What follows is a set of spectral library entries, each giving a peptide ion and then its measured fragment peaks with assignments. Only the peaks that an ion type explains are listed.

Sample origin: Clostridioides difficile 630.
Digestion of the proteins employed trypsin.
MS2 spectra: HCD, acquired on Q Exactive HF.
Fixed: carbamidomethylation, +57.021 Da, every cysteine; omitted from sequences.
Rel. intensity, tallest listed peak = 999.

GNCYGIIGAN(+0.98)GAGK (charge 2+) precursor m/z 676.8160
#1 [1021.524, 257] (y11)
#2 [858.468, 637] (y10)
#3 [688.363, 735] (y8)
#4 [575.278, 656] (y7)
#5 [518.262, 103] (y6)
#6 [447.222, 192] (y5)
#7 [381.123, 232] (internal CYG)
#8 [332.193, 271] (y4)
#9 [332.102, 433] (b3)
#10 [204.134, 260] (y2)
#11 [172.072, 172] (b2)
#12 [147.113, 266] (y1)
#13 [136.076, 999] (imm(Y))
#14 [133.044, 422] (imm(C(cam)))
#15 [130.087, 256] (y1-NH3)
#16 [129.102, 856] (y1-H2O)
Probability: 99%